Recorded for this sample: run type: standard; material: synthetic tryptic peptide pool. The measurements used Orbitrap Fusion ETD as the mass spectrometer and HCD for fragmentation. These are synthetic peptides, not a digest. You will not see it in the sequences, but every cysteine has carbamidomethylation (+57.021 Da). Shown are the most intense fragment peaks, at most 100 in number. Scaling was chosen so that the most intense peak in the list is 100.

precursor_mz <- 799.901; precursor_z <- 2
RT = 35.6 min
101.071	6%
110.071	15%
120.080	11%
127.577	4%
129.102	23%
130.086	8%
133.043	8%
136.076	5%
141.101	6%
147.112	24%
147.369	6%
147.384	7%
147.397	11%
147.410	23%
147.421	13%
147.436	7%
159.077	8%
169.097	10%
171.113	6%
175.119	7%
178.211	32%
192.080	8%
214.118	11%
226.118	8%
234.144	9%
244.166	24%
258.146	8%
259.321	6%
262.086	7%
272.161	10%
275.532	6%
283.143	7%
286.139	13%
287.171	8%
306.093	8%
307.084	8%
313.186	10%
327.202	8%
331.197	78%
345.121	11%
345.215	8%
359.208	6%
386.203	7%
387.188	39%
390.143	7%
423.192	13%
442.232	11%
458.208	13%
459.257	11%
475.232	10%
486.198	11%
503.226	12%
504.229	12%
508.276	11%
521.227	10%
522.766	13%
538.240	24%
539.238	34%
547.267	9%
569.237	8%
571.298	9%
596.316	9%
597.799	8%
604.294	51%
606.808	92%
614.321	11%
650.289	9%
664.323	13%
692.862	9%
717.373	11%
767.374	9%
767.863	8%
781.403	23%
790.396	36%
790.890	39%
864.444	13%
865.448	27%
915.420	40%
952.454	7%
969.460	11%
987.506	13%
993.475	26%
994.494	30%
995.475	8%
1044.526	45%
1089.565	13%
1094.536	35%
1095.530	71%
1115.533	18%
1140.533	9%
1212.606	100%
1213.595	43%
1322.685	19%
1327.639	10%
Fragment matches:
y11 1212.606
y11++ 606.808
y9 1044.526
y11 13C 1213.595
precursor-H2O++ 790.890
b4 387.188
y2 244.166
y1 147.112
y1-H2O 129.102
immonium H 110.071
y9++ 522.766
y8 987.506
y12++ 664.323
int(GLD) 286.139
y4-NH3 442.232
y4 459.257
immonium F 120.080
b3 272.161
y12 1327.639
y5 596.316
b11 1140.533
b2 159.077
y11-H2O++ 597.799
int(PAG) 226.118
y3 345.215
y3-H2O 327.202
y1-NH3 130.086
Peptide matches:
1. TGLDPAGPFFHNTPK (prob. 99%)
PTMs: none | Molecular formula: C74H107N19O21 | Matched intensity: 38% | Bond coverage: 10 of 14 | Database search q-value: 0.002 | Peptide ends: one end was not made by the enzyme